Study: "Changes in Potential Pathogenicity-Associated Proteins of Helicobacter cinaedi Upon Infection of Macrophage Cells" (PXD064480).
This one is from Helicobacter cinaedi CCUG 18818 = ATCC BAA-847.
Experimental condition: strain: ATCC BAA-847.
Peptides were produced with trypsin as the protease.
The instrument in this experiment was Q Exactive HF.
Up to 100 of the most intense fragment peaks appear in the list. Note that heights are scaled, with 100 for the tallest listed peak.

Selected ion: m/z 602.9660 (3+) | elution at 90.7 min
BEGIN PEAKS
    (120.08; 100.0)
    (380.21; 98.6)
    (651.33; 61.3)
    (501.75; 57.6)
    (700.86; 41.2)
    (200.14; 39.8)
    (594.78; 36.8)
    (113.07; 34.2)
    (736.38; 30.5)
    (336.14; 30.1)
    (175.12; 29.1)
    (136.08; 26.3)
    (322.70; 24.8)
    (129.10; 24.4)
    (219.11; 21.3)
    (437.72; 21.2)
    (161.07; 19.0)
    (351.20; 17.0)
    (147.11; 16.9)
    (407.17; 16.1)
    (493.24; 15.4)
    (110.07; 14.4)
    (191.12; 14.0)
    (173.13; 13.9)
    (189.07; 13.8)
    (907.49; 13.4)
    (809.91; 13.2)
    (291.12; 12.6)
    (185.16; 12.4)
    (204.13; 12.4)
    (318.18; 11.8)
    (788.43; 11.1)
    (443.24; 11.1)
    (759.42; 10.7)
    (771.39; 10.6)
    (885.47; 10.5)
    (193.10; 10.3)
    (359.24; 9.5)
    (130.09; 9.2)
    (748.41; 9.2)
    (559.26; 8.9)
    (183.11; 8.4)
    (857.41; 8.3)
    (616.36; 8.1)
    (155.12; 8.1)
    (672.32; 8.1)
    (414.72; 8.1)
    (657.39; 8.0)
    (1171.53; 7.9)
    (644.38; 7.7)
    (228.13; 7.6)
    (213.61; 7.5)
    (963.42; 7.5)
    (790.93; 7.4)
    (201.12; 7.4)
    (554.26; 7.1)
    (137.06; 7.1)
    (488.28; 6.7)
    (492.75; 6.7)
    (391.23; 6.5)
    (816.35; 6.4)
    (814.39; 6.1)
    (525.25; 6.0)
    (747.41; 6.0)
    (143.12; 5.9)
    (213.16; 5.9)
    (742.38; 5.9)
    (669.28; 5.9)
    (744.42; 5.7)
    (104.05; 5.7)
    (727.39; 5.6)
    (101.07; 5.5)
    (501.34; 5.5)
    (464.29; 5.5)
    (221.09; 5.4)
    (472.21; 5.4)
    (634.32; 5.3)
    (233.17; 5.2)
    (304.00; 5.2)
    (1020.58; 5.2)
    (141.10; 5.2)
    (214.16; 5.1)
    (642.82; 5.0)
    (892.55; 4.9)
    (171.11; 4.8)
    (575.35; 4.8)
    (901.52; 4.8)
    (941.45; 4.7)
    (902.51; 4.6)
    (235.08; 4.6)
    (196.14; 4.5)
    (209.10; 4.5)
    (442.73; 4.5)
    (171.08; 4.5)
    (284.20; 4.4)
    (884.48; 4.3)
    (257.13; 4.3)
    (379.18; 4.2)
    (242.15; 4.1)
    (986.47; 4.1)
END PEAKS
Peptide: GMFAVIADQN(deam)DREAIR
Confidence: 99%
Monoisotopic mass: 1805.8730 Da
Error: +1.7 ppm
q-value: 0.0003
Protein: Multifunctional fusion protein (rpoB, A0ABN0B7Z4)
Stretches of unproven order: G1-M2, A14-I15
Explained peaks:
| m/z | ion |
|---|---|
| 101.07 | imm Q |
| 104.05 | imm M |
| 120.08 | imm F |
| 143.12 | int(AV-CO) |
| 161.07 | a2 |
| 171.11 | int(AV) |
| 175.12 | y1 |
| 185.16 | int(VI-CO) |
| 189.07 | b2 |
| 191.12 | int(FA-CO) |
| 213.16 | int(VI) |
| 219.11 | int(FA) |
| 284.20 | int(AVI) |
| 318.18 | int(FAV) |
| 322.70 | y5++ |
| 336.14 | b3 |
| 359.24 | y3 |
| 379.18 | a4 |
| 380.21 | y6++ |
| 407.17 | b4 |
| 437.72 | y7++ |
| 472.21 | int(DREA) |
| 488.28 | y4 |
| 493.24 | y8-NH3++ |
| 501.75 | y8++ |
| 559.26 | y9++ |
| 594.78 | y10++ |
| 644.38 | y5 |
| 651.33 | y11++ |
| 700.86 | y12++ |
| 736.38 | y13++ |
| 742.38 | y6-NH3 |
| 809.91 | y14++ |
| 857.41 | y7-NH3 |
| 1171.53 | y10-NH3 |